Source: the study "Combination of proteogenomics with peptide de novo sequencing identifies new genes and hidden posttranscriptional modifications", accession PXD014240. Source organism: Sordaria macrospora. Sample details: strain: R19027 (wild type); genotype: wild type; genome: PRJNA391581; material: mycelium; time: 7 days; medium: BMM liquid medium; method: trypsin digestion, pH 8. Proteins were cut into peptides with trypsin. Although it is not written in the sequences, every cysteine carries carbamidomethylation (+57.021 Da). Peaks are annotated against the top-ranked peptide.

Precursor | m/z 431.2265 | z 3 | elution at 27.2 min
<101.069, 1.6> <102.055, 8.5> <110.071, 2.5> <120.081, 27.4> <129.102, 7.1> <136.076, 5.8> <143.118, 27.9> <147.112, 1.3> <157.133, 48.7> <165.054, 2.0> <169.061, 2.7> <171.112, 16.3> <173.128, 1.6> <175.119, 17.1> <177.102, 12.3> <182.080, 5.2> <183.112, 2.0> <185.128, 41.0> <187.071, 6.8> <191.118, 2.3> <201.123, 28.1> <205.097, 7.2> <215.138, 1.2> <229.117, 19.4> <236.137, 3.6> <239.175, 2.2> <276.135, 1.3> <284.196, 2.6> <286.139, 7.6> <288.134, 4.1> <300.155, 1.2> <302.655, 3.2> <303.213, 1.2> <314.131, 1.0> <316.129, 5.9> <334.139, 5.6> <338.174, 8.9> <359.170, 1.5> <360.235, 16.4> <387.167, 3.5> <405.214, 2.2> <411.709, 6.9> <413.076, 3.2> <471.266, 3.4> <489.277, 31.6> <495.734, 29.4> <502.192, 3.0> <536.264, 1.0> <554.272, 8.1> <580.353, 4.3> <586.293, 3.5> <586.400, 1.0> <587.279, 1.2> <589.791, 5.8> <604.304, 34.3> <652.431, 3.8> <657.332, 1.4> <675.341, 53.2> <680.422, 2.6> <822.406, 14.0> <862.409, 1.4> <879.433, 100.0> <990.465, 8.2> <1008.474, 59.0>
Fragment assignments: 175.119 y1 | 303.213 y2 | 360.235 y3 | 489.277 y4 | 604.304 y5 | 302.655 y5^2 | 675.341 y6 | 338.174 y6^2 | 822.406 y7 | 411.709 y7^2 | 879.433 y8 | 1008.474 y9 | 554.272 y10^2 | 589.791 y11^2 | 185.128 b2 | 284.196 b3 | 471.266 y4-H2O | 236.137 y4-H2O^2 | 586.293 y5-H2O | 587.279 y5-NH3 | 657.332 y6-H2O | 862.409 y8-NH3 | 990.465 y9-H2O | 495.734 y9-H2O^2 | 157.133 a2 | 143.118 internal AV-CO | 169.061 internal EG-H2O | 171.112 internal AV | 177.102 internal GF-CO | 187.071 internal EG | 201.123 internal VE-CO | 205.097 internal GF | 229.117 internal VE | 276.135 internal GFA | 286.139 internal VEG | 300.155 internal AVE | 316.129 internal EGF-H2O | 334.139 internal EGF | 102.055 immonium E | 120.081 immonium F
Top candidate: LAVEGFADEGKR (confidence 99%)
Monoisotopic mass: 1290.6568 Da
Share of listed intensity explained: 91%
Cleavages seen: 11 of 11
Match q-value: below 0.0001
Taxon: Sordaria macrospora